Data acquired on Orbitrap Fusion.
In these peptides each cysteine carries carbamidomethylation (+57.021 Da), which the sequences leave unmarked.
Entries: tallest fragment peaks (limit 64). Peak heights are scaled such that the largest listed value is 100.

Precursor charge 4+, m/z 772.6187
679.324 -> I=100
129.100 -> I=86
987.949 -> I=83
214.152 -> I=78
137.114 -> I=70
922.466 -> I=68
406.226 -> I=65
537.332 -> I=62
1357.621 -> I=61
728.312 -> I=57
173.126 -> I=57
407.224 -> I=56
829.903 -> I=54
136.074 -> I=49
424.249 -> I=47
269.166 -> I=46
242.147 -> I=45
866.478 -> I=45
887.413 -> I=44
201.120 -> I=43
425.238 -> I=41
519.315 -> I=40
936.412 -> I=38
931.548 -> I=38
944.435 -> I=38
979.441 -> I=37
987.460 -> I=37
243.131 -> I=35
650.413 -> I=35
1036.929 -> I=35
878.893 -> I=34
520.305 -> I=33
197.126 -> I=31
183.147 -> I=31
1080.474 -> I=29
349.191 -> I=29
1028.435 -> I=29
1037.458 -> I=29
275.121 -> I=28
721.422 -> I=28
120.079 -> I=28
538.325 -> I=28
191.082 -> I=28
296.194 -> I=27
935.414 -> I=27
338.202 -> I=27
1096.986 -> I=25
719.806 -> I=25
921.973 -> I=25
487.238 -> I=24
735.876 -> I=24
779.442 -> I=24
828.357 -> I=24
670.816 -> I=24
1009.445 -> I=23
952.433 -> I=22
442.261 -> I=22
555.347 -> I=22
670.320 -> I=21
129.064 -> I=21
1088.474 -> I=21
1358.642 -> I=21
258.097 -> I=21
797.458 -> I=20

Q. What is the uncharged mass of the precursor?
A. Applying (m/z − 1.00728) × 4 yields 3086.446 Da.

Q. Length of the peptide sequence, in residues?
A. 26 residues long.

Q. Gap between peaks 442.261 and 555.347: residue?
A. Gap: 113.086 | Match: leucine or isoleucine (L/I) | Residue mass: 113.084

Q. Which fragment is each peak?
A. 269.166 (y2+); 406.226 (y3+); 519.315 (y4+); 728.312 (y11++); 828.357 (y13++); 878.893 (y14++); 936.412 (y15++); 1036.929 (y17++); 242.147 (b2+); 442.261 (b4+); 555.347 (b5+); 797.458 (b7+); 137.114 (y1-H2O+); 1009.445 (y8-H3PO4+); 1357.621 (y11-H3PO4+); 679.324 (y11-H3PO4++); 719.806 (y11-NH3++); 735.876 (y12-H3PO4++); 829.903 (y14-H3PO4++); 887.413 (y15-H3PO4++); 944.435 (y16-H3PO4++); 987.949 (y17-H3PO4++); 1028.435 (y17-NH3++); 1096.986 (y19-H3PO4++); 338.202 (b3-NH3+); 424.249 (b4-H2O+); 425.238 (b4-NH3+); 537.332 (b5-H2O+); 538.325 (b5-NH3+); 650.413 (b6-H2O+); 779.442 (b7-H2O+); 866.478 (b8-H2O+); 214.152 (a2+); 173.126 (int IS-CO); 201.120 (int IS); 243.131 (int LE); 349.191 (int PDK[Label:13C(6)15N(2)]); 120.079 (Imm-F); 1358.642 (y11-H3PO4+ 13C)

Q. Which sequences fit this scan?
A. QIISILESMSNDTSLPDK[Label:13C(6)15N(2)]CNS[Phospho]FLHNK[Label:13C(6)15N(2)] [99%]

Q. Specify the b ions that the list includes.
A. b2, b4, b5 and b7.

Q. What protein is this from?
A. Mitogen-activated protein kinase kinase kinase 20 (MAP3K20, Q9NYL2), residues 255 to 280.

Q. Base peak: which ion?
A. m/z 679.324 is y11-H3PO4++: the last 11 residues (PDKCNSFLHNK), charge 2+ after loss of phosphoric acid.